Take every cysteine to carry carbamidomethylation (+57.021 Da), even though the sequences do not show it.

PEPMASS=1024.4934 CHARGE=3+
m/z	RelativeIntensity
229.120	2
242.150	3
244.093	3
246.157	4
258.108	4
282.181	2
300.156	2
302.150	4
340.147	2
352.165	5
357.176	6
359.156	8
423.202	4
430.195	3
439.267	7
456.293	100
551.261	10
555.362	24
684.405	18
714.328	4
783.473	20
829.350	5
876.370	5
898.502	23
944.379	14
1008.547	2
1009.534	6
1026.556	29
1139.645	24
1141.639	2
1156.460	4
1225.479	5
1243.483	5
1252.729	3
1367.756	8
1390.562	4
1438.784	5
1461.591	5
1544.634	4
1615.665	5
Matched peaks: int DI = 229.120; int LQ = 242.150; int QD = 244.093; y2 = 246.157; int AAD = 258.108; int PLA = 282.181; int ADI = 300.156; b3 = 352.165; int LQD = 357.176; int TAAD = 359.156; b4 = 423.202; y4-NH3 = 439.267; y4 = 456.293; b5 = 551.261; y5 = 555.362; y6 = 684.405; b6 = 714.328; y7 = 783.473; b7 = 829.350; y8 = 898.502; b8 = 944.379; y9-H2O = 1008.547; y9-NH3 = 1009.534; y9 = 1026.556; y10 = 1139.645; b10 = 1156.460; b11-H2O = 1225.479; b11 = 1243.483; y11 = 1252.729; y12 = 1367.756; b12 = 1390.562; y13 = 1438.784; b13 = 1461.591; b14-H2O = 1544.634; b15-H2O = 1615.665
Shortlist:
  FGFAQYDDPDSFATAADILQDVEVPLAR, probability 99%
Formula: C139H203N33O46
Monoisotopic mass: 3070.4560 Da
Mass error: +0.8 ppm
Intensity explained: 96%
Bonds covered: 21 of 27

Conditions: Sample origin: Verticillium dahliae JR2. The sample: strain: JR2; material: mycelium; medium: potato dextrose medium; time: 5 days growth; extract: GFP-Trap pull-down eluate. Enzymatic digestion was performed using trypsin. Instrument: Q Exactive HF. Multiply charged fragments may be listed at their singly charged m/z, since the data were charge-deconvoluted.